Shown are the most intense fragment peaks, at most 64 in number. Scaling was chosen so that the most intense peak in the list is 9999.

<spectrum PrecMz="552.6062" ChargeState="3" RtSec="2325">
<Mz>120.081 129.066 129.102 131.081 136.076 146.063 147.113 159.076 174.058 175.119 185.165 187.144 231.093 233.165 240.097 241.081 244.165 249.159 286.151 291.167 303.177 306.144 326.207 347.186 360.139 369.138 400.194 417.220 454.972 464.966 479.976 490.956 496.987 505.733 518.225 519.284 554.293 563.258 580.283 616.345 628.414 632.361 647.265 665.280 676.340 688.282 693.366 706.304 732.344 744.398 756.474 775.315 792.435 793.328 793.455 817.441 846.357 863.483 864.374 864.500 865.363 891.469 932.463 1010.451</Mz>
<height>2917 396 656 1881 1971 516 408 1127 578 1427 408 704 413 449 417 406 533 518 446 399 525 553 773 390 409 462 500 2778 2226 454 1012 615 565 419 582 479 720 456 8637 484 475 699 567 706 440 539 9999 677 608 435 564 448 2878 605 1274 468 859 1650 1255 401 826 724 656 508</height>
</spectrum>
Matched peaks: 175.119 is y1; 303.177 is y2; 417.220 is y3; 580.283 is y4; 693.366 is y5; 347.186 is y5++; 792.435 is y6; 159.076 is b2; 306.144 is b3; 665.280 is b6; 793.328 is b7; 864.374 is b8; 286.151 is y2-NH3; 400.194 is y3-NH3; 563.258 is y4-NH3; 676.340 is y5-NH3; 518.225 is b5-H2O; 647.265 is b6-H2O; 846.357 is b8-H2O; 131.081 is a2; 360.139 is internal TEE; 120.081 is immonium F; 136.076 is immonium Y
Possible peptides:
1. SAFTEEQAVLYNQR [very high, 99%]
Chemical formula: C72H110N20O25; Matched intensity: 62%; Cleavages seen: 10 of 13; Protein match: Signal recognition particle subunit SRP68 (SRP68, Q9UHB9); Measured neutral mass: 1654.797 Da

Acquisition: The sample originates from Homo sapiens. Fragmentation by HCD.